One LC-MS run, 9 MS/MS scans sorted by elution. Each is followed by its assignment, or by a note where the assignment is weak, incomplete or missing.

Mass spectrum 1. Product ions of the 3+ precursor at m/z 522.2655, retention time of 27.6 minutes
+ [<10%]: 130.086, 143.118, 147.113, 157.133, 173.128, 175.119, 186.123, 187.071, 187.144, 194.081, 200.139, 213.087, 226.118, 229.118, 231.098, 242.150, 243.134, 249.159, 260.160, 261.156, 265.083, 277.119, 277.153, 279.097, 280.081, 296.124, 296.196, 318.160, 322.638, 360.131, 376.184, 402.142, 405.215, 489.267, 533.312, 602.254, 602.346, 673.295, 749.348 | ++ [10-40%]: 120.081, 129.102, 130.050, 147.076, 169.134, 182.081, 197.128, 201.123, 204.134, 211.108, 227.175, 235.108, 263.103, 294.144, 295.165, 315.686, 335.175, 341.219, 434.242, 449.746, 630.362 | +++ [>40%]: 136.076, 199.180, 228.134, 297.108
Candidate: NPSHLEAADPVVMGK
Estimated probability: 90%
Alternatives: none close
Modifications: none | Cleavages seen: 7 of 14 | Protein's organism: Mus musculus | Peptide ends: one end was not made by the enzyme
Identified fragments: 129.102 = y1-H2O, 130.086 = y1-NH3, 147.113 = y1, 186.123 = y2-H2O, 204.134 = y2, 315.686 = y6++, 335.175 = y3, 434.242 = y4, 533.312 = y5, 630.362 = y6, 749.348 = b7

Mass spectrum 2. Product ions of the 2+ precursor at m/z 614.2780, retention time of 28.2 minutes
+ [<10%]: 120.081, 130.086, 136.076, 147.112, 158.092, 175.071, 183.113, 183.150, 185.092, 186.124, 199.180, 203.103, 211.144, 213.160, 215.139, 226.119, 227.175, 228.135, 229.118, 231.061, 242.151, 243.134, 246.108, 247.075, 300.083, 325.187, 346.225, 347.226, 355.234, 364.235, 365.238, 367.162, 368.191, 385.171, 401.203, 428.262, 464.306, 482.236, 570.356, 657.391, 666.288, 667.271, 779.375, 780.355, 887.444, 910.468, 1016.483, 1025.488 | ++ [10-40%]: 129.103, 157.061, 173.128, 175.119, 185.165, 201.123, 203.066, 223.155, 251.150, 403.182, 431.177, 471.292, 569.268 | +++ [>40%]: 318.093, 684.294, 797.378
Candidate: SDDIIN[Deamidated]SSGYR
Estimated probability: 99%
Alternatives: none close
Modifications: deamidation on N6 | Cleavages seen: 7 of 10 | Protein's organism: Mus musculus
Identified fragments: 136.076 = imm. Y, 158.092 = y1-NH3, 175.071 = a2, 175.119 = y1, 199.180 = internal II-CO, 201.123 = internal DI-CO, 203.066 = b2, 227.175 = internal II, 229.118 = internal DI, 231.061 = internal DD, 300.083 = b3-H2O, 318.093 = b3, 403.182 = a4, 431.177 = b4, 482.236 = y4, 569.268 = y5, 666.288 = y6-H2O, 667.271 = y6-NH3, 684.294 = y6, 779.375 = y7-H2O, 780.355 = y7-NH3, 797.378 = y7, 910.468 = y8, 1025.488 = y9

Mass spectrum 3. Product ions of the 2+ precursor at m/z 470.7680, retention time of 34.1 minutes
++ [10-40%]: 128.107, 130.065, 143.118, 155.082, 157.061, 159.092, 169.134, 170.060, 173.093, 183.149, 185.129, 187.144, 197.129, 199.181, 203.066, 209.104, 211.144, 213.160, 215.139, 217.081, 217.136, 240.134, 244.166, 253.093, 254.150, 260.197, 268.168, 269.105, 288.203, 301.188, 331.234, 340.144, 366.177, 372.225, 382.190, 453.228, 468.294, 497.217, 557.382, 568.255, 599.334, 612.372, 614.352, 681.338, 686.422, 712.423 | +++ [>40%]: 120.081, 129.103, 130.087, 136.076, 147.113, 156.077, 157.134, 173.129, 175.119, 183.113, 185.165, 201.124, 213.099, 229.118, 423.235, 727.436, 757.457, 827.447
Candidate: LDIMHALK
Estimated probability: 99%
Alternatives: none close
Modifications: none | Cleavages seen: 7 of 7 | Protein's organism: Mus musculus | Peptide ends: one end was not made by the enzyme
Identified fragments: 129.103 = y1-H2O, 130.087 = y1-NH3, 147.113 = y1, 201.124 = a2, 229.118 = b2, 260.197 = y2, 331.234 = y3, 340.144 = internal MHA, 382.190 = internal IMH, 453.228 = internal IMHA, 468.294 = y4, 497.217 = internal DIMH, 599.334 = y5, 681.338 = b6, 712.423 = y6, 827.447 = y7

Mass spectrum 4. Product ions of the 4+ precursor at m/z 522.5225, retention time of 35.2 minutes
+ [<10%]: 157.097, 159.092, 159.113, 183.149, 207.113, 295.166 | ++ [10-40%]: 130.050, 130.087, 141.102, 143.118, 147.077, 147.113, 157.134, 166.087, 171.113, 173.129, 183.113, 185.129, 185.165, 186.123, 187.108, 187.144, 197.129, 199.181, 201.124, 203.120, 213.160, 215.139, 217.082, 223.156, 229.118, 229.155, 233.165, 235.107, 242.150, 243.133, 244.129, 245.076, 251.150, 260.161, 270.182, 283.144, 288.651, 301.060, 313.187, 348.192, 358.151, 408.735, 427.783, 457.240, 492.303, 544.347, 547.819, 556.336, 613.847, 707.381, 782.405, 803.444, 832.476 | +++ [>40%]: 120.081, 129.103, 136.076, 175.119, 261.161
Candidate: YGHFVAGEDQESIRPLIR
Estimated probability: 90%
Alternatives: none close
Modifications: none | Cleavages seen: 6 of 17 | Protein's organism: Mus musculus | Peptide ends: one end was not made by the enzyme
Identified fragments: 120.081 = imm. F, 136.076 = imm. Y, 175.119 = y1, 358.151 = b3, 427.783 = y7++, 492.303 = y8++, 547.819 = y9-NH3++, 556.336 = y9++, 613.847 = y10++

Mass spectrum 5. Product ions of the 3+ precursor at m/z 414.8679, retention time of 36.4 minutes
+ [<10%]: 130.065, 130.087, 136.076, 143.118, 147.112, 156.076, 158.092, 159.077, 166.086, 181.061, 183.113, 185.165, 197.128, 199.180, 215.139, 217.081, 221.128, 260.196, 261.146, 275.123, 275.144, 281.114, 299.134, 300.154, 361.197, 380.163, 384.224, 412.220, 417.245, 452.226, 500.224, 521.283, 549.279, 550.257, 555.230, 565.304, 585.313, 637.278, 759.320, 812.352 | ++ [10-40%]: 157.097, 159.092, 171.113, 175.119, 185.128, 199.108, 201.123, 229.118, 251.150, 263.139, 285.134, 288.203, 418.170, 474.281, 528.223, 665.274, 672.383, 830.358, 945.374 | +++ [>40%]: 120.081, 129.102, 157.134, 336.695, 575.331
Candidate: IAIDAGFHHFD
Estimated probability: 95%
Alternatives: none close
Modifications: none | Cleavages seen: 6 of 10 | Protein's organism: Mus musculus | Peptide ends: one end was not made by the enzyme
Identified fragments: 120.081 = imm. F, 157.134 = a2, 185.128 = b2, 281.114 = y2, 300.154 = internal AID, 380.163 = y6++, 418.170 = y3, 555.230 = y4, 759.320 = y6, 812.352 = y7-H2O, 830.358 = y7

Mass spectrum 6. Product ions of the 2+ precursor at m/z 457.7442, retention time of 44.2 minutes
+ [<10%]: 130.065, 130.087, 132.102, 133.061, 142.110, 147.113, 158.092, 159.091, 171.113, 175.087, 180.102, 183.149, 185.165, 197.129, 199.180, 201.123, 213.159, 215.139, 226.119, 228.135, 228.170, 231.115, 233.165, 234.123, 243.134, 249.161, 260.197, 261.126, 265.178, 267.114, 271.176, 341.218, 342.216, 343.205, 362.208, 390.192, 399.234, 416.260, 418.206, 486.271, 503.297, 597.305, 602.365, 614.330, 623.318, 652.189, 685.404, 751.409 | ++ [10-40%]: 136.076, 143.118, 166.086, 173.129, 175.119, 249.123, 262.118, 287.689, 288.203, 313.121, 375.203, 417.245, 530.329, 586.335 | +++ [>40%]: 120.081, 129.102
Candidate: VKNFLM[Oxidation]F
Estimated probability: 30%
Alternatives: none close
Identified fragments: 120.081 = imm. F, 166.086 = y1, 228.170 = b2, 249.123 = y2-CH4SO, 313.121 = y2, 342.216 = b3, 362.208 = y3-CH4SO, 375.203 = b6++, 503.297 = internal KNFL, 602.365 = b5, 623.318 = y5-CH4SO, 685.404 = b6-CH4SO, 751.409 = y6-CH4SO

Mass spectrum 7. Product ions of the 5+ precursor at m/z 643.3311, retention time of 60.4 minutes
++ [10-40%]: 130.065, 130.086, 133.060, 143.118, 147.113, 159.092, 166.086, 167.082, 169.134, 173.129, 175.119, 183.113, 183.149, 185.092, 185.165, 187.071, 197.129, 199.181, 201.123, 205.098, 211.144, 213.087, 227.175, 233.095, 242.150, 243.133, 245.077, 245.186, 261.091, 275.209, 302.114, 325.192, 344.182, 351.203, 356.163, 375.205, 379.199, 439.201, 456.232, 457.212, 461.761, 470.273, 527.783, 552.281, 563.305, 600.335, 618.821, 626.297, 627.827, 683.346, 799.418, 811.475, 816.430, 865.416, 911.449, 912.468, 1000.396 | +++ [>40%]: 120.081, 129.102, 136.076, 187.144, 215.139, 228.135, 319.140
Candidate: EMITLETTLEKLEGELQEAN[Deamidated]QSHQALKK
Estimated probability: 85%
Alternatives: none close
Modifications: deamidation on N20 | Cleavages seen: 8 of 27 | Protein's organism: Mus musculus
Identified fragments: 129.102 = y1-H2O, 130.086 = y1-NH3, 147.113 = y1, 233.095 = a2, 261.091 = b2, 275.209 = y2, 344.182 = internal TLE, 356.163 = b3-H2O, 457.212 = b4-H2O, 461.761 = y8-NH3++, 470.273 = y8++, 527.783 = y9++, 563.305 = y10++, 618.821 = y11-H2O++, 627.827 = y11++, 683.346 = y12-NH3++, 811.475 = y7

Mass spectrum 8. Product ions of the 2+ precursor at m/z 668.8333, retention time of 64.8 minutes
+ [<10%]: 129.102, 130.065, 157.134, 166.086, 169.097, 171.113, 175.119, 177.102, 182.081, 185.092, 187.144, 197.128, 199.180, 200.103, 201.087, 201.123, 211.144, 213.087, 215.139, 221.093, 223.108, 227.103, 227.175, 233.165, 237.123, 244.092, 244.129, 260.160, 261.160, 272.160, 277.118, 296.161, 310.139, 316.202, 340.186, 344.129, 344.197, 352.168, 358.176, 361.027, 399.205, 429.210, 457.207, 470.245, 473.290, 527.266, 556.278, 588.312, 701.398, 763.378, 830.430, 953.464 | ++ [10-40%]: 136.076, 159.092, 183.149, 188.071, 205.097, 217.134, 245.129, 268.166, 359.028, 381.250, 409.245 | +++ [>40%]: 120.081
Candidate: ETPFVPIGMAGFA
Estimated probability: 60%
Alternatives: none close
Identified fragments: 120.081 = imm. F, 213.087 = b2-H2O, 237.123 = y2, 268.166 = internal PIG, 310.139 = b3-H2O, 344.197 = internal PFV, 399.205 = internal PIGM, 457.207 = b4-H2O, 470.245 = internal PIGMA, 527.266 = internal PIGMAG, 556.278 = b5-H2O, 763.378 = y8

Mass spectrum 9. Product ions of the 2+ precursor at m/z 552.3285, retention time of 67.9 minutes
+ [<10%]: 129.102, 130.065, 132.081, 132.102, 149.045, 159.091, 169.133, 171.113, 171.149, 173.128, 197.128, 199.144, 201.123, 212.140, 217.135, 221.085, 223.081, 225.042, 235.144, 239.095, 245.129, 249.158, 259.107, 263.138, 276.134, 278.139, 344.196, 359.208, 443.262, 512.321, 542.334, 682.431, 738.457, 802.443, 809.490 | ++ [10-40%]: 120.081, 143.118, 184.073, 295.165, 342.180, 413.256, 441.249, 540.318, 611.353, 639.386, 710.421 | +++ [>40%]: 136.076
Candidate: VAPPFVVVYL
Estimated probability: 99%
Alternatives: none close
Modifications: none | Cleavages seen: 5 of 9 | Protein's organism: Mus musculus | Peptide ends: one end was not made by the enzyme
Identified fragments: 120.081 = imm. F, 132.102 = y1, 136.076 = imm. Y, 143.118 = a2, 171.113 = b2, 171.149 = internal VV-CO, 199.144 = internal VV, 217.135 = internal PF-CO, 235.144 = internal VY-CO, 245.129 = internal PF, 263.138 = internal VY, 295.165 = y2, 342.180 = internal PPF, 344.196 = internal PFV, 441.249 = internal PPFV, 443.262 = internal PFVV, 540.318 = internal PPFVV, 542.334 = internal PFVVV, 611.353 = b6, 639.386 = internal PPFVVV, 682.431 = a7, 710.421 = b7, 809.490 = b8

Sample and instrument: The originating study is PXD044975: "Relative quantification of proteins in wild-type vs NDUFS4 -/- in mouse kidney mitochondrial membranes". Species sampled: Mus musculus. The study examines how loss of complex I subunit NDUFS4, in a mouse model of Leigh syndrome, affects complex I structure, assembly and function. This dataset gives label-free relative quantification of proteins in kidney mitochondrial membranes from wild-type and ndufs4 knockout littermates, with repeated injections of one sample per genotype. Sample conditions: material: kidney mitochondrial membranes; genotype: Ndufs4 knockout (-/-); health: Leigh syndrome model; time: age 4-5 weeks. The proteins had been digested by trypsin. Note that the data were acquired on Q Exactive HF with HCD fragmentation.